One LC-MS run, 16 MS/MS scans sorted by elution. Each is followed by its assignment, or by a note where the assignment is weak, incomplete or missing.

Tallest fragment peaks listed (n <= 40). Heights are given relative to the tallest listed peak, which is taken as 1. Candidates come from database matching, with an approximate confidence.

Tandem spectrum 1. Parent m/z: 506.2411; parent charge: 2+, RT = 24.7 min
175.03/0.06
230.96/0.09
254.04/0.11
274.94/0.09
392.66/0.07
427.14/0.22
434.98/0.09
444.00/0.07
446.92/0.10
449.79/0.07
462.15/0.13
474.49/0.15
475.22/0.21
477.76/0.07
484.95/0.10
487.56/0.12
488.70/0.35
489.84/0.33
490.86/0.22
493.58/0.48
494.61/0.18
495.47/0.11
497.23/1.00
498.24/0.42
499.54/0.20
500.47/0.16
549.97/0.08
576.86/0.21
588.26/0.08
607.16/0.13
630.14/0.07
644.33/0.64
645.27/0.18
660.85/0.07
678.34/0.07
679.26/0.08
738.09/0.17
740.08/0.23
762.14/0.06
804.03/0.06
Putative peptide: GTLYDGETR
Conf.: good
Peaks accounted for: prec-H2O^2 at 497.23; y6 at 740.08; y7^2 at 427.14; b6 at 607.16; y4 at 462.15; b3-H2O at 254.04; b4 at 434.98; b5 at 549.97; y4-H2O at 444.00; y8^2 at 477.76; y1 at 175.03

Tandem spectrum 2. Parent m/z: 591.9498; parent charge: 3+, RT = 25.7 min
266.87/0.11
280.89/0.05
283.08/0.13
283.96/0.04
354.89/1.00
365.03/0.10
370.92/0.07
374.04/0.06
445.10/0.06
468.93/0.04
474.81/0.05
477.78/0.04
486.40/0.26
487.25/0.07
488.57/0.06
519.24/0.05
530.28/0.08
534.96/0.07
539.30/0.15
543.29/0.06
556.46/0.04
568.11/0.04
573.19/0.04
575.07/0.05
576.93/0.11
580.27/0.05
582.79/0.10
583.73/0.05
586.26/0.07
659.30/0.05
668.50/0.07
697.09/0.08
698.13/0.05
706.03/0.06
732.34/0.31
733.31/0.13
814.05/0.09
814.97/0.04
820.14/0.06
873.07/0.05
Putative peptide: FYKEEEKNEPDFAK
Conf.: fair
Alternative assignments: FYKEEEKNDPEFAK (speculative)
More than one peptide fits the precursor and some of the fragments.
Peaks accounted for (best match): y12^2 at 732.34; y9^2 at 539.30; a2 at 283.08; y5 at 576.93; y3 at 365.03; b13^2 or y13^2 at 814.05; b5 at 697.09; y9-H2O^2 at 530.28; y7 at 820.14; b5+i at 698.13; b4 at 568.11; b7^2 at 477.78

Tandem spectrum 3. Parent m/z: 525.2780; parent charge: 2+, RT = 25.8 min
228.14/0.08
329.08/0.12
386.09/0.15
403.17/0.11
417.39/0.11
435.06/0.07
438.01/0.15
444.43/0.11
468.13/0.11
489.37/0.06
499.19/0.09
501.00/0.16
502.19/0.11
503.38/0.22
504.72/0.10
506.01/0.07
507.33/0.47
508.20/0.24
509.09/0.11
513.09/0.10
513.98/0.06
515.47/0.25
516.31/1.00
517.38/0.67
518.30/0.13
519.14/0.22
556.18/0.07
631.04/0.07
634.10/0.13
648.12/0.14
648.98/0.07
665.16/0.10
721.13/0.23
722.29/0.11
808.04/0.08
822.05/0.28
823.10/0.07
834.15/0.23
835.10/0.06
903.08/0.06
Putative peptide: GGITSSDLATK
Conf.: tentative
Alternative assignments: GGITSSDIATK (tentative)
These differ only by I and L, which have the same mass.
Peaks accounted for (best match): prec-H2O^2 at 516.31; y8 at 822.05; y7 at 721.13; y6 at 634.10; b4 at 329.08; y7+i at 722.29; y9^2 at 468.13; b3 at 228.14; y8+i at 823.10; b10 at 903.08

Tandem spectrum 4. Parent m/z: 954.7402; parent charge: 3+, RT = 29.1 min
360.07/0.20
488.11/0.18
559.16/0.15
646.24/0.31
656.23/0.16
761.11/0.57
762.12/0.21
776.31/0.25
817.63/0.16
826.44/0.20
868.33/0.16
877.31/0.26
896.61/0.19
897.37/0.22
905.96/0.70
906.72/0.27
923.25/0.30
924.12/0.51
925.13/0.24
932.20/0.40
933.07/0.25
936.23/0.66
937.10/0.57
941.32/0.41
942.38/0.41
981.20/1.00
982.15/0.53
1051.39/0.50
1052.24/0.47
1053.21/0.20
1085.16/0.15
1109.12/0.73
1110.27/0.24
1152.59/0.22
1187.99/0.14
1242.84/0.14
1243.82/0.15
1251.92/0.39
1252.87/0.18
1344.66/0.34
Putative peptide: no confident match

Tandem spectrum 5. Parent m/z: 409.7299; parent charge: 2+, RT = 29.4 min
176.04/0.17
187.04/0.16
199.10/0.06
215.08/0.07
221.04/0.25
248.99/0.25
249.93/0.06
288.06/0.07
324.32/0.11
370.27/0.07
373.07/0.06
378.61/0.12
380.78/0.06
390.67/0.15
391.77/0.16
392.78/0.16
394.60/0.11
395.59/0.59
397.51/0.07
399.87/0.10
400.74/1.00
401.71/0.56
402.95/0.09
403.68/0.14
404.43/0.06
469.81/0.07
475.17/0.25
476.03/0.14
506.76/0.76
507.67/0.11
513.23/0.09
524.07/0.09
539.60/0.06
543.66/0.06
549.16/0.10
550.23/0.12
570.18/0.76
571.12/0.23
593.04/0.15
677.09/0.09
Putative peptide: FTGPQIR
Conf.: tentative
Peaks accounted for: prec-H2O^2 at 400.74; y5 at 570.18; a2 at 221.04; b2 at 248.99; y5+i at 571.12; y4 at 513.23

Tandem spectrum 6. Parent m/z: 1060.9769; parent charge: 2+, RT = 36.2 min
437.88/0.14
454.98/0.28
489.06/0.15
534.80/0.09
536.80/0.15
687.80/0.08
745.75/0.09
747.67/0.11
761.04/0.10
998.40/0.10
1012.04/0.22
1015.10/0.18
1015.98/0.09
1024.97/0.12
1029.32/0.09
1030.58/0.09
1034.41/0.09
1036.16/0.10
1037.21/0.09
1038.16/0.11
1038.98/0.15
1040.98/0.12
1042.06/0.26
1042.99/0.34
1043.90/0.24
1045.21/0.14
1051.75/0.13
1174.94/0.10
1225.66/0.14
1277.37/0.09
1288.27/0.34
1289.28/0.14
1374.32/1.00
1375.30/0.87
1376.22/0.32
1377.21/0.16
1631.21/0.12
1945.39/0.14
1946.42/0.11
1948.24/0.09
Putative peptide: unassigned

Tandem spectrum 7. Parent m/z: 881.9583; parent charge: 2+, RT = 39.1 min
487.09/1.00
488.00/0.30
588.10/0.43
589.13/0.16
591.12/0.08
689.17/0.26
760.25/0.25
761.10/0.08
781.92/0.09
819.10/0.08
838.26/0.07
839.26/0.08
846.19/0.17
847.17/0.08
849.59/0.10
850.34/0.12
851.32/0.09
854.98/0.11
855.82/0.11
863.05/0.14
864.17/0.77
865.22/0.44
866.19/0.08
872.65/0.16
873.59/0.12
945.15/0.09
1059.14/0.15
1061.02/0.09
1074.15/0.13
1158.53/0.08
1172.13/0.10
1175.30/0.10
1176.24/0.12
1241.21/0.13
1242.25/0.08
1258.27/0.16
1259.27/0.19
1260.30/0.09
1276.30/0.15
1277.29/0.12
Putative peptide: none found

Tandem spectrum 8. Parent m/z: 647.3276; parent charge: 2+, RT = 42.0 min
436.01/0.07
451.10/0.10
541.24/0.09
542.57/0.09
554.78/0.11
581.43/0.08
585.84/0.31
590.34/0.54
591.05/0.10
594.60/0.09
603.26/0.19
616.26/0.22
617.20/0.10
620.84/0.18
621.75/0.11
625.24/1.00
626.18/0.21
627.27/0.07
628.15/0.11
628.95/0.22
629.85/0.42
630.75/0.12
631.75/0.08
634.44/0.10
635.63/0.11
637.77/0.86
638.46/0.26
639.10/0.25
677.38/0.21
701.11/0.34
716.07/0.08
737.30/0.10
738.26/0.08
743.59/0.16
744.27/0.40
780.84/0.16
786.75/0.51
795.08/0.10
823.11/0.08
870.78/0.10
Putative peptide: unassigned

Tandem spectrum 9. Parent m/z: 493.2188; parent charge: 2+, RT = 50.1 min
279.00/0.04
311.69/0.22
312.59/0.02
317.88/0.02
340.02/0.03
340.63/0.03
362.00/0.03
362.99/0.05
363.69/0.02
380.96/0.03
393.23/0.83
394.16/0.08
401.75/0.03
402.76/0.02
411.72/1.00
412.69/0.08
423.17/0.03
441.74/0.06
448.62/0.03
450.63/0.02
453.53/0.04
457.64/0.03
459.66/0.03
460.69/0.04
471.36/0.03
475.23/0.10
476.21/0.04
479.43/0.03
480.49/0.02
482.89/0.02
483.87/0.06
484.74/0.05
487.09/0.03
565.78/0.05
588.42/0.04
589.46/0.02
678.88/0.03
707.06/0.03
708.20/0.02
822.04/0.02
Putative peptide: not identified

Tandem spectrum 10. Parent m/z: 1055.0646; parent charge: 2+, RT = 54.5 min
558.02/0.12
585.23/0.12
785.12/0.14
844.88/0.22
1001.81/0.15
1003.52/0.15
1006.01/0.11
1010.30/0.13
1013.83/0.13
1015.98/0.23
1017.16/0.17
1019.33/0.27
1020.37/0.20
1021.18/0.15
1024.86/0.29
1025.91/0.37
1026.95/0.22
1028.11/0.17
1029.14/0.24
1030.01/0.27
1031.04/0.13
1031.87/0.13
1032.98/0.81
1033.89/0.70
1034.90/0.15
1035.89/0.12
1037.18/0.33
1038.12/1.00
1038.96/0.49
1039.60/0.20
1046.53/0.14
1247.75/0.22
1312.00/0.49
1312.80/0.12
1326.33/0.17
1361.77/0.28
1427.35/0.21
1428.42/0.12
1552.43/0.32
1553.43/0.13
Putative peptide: unidentified

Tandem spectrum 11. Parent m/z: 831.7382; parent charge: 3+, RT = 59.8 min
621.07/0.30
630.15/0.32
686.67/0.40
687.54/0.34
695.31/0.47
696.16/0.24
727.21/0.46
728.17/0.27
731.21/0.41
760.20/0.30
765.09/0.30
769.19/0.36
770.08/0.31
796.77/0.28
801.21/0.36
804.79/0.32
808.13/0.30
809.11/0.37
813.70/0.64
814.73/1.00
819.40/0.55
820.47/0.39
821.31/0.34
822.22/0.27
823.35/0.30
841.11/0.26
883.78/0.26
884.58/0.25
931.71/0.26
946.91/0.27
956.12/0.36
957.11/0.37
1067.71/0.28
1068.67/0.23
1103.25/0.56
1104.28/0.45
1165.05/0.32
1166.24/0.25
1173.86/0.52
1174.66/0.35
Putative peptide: VTQKPQSEEMTMFDNPAAELVK
Conf.: good
Peaks accounted for: y10 at 1103.25; b21^2 at 1173.86; y7 at 727.21; y10+i at 1104.28; b7 or b13^2 at 769.19; y6 at 630.15; y20^3 at 765.09; y8-H2O at 823.35; b11-H2O^2 at 621.07; b19^2 at 1067.71; y7+i at 728.17; b15^2 at 883.78

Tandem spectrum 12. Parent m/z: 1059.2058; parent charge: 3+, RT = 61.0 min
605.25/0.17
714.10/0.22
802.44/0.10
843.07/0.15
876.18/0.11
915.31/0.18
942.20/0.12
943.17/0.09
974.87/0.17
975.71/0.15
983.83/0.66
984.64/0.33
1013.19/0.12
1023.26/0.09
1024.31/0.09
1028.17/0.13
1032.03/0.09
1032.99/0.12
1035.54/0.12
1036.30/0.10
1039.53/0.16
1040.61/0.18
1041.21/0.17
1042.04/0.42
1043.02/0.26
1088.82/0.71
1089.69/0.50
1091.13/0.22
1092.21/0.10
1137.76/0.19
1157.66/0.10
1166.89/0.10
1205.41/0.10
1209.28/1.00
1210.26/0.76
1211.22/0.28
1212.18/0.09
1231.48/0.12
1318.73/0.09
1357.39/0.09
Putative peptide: unidentified

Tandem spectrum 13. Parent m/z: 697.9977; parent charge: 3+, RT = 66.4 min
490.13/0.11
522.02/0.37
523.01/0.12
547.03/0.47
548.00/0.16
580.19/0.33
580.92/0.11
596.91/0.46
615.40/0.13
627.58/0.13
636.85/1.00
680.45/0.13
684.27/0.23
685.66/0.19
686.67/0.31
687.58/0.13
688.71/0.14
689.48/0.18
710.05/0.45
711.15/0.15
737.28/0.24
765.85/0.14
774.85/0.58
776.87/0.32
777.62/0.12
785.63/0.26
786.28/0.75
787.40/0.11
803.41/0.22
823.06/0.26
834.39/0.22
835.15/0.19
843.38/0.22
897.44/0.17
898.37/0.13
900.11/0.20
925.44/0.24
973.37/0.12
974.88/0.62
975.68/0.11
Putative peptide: (+42.01)-MSEPGELNFIISM(+15.99)GFSFK
Conf.: speculative
Alternative assignments: GGEAHAVDVTREM(+15.99)SLDNFK (speculative); (+42.01)-M(+15.99)SEPGELNFIISMGFSFK (speculative)
Peaks accounted for (best match): b7 at 786.28; y13^2 at 774.85; y10^2 at 596.91; y14^2 at 803.41; b16^2 at 900.11; b17^2 at 973.37; b10^2 at 580.92; b7+i at 787.40

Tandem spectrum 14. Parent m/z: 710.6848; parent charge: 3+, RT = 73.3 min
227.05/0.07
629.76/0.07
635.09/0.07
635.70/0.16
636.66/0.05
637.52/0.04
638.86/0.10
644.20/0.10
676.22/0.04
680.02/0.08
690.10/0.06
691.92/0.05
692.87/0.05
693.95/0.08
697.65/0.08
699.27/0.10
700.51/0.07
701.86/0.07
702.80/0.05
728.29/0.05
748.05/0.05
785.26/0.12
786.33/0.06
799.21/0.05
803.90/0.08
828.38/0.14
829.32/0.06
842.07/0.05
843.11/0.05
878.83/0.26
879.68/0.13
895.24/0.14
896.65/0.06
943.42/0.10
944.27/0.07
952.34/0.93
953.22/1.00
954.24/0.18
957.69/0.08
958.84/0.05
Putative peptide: ILFTSLC(+57.02)HTDVYFWEAK
Conf.: good
Peaks accounted for: y15^2 at 952.34; y14^2 at 878.83; y15^3 or b11-H2O^2 at 635.70; y13^2 at 828.38; y12^2 at 785.26; y15-H2O^2 at 943.42; b11^2 at 644.20; b2 at 227.05; y11^2 at 728.29

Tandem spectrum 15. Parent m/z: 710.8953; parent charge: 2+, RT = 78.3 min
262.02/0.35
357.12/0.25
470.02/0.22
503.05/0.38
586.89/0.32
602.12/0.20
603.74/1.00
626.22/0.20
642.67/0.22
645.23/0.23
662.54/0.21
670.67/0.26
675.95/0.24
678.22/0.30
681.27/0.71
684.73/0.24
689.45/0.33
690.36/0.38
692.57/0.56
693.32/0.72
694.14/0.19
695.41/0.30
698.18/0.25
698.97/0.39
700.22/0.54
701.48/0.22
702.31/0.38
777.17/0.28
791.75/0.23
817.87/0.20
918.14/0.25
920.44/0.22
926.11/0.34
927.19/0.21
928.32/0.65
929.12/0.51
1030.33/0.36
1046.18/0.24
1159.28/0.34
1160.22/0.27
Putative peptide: unknown

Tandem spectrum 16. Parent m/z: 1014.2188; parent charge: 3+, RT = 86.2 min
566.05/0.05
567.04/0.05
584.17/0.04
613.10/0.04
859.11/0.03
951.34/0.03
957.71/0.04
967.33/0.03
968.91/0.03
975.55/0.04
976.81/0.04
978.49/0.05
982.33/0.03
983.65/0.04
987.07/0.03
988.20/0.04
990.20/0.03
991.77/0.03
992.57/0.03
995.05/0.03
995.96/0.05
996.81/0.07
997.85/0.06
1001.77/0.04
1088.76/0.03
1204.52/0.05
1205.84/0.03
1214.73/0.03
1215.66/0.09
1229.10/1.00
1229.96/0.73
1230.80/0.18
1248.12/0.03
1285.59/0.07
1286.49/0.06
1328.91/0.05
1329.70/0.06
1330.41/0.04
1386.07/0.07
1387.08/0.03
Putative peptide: unknown

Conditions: Peptides were generated by digestion with trypsin. For these spectra the fragmentation method was CID. The fragment scans are low resolution (about ±0.5 m/z).